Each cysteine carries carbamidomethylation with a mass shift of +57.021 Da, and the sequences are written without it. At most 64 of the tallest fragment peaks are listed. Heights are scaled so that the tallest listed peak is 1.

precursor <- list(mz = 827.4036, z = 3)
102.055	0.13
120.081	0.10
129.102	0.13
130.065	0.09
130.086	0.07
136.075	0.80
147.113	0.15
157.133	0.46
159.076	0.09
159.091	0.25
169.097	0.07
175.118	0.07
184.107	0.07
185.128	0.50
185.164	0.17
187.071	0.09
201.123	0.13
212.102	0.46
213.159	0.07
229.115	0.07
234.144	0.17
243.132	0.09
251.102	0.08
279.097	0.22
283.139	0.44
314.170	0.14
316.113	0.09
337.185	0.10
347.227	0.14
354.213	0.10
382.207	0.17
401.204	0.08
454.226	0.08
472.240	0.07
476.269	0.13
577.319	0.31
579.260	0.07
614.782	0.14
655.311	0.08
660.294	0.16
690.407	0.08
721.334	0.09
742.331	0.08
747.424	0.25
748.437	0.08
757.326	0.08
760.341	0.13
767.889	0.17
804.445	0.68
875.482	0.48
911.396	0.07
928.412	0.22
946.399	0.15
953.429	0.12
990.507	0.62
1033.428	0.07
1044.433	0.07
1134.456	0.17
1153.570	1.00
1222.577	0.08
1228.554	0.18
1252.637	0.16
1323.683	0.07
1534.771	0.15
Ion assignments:
1153.57,y11
136.08,Y immonium
804.45,y8
990.51,y10
185.13,b2
875.48,y9
212.10,internal PN
157.13,a2
283.14,internal PNA
577.32,y5
747.42,y7
159.09,W immonium
928.41,b9-H2O
279.10,internal YD
1228.55,b12
382.21,internal PNAV
234.14,y2
767.89,y15^2
660.29,internal PNAVYD
1252.64,y12
1534.77,y15
147.11,y1
347.23,y3
314.17,b3
760.34,b8
476.27,y4
201.12,internal LS
102.06,E immonium
129.10,y1-H2O
159.08,internal SA
243.13,internal LE
187.07,internal DA
251.10,internal YD-CO
742.33,b8-H2O
401.20,b4
454.23,b5-H2O
690.41,y6
472.24,b5
1323.68,y13
184.11,internal PN-CO
130.09,y1-NH3
Best hit: ALESASNSWPNAVYDAGGITELSK
Reliability: confident
Modifications: none | Monoisotopic mass: 2479.1867 Da | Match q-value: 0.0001 | Order taken from the database: A1-L2, S6-S8, P10-N11

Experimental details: The sample under study is from Marchantia polymorpha. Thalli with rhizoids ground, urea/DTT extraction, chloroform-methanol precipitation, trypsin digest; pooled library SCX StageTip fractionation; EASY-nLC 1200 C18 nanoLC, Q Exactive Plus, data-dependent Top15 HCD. For digestion, trypsin was used. For these measurements the instrument was Q Exactive Plus and fragmentation was done by HCD.